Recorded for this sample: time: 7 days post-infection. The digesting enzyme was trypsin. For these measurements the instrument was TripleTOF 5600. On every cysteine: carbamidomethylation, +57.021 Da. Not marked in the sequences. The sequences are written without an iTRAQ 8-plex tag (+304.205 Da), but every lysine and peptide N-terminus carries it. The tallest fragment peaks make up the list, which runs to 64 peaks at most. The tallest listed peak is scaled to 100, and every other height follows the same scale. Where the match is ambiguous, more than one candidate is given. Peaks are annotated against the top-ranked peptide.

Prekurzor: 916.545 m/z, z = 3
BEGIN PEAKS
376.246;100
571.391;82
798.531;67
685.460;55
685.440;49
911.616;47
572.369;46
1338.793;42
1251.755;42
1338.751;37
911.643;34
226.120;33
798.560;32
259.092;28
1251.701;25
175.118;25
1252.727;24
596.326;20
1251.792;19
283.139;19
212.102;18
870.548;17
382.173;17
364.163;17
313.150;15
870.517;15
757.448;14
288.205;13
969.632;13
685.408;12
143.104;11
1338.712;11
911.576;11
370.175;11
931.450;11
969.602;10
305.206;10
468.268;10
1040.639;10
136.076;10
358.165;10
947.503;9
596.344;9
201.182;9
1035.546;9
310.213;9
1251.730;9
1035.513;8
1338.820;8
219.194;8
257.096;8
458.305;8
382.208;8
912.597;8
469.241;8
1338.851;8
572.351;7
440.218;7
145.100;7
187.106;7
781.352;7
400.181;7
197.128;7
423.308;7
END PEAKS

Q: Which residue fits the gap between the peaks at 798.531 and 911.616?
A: The spacing comes out at 113.085. That corresponds to leucine or isoleucine (L/I), residue mass 113.084.

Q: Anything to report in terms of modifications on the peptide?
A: No, there is none to report.

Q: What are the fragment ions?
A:
175.118	y1
187.106	int SV
197.128	int PV
212.102	int PN
283.139	int PNA
288.205	y2
313.150	int PQS
376.246	b1
382.208	int PNAV
400.181	int PQSS
458.305	y4
571.391	y5
572.369	b3
685.460	b4
757.448	y7
798.531	b5
870.548	y8
911.616	b6
969.602	y9
1040.639	y10
1251.730	y12
1338.793	y13

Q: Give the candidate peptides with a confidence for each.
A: APVIIIPQSSVSPNAVIADLGLIR (0.99)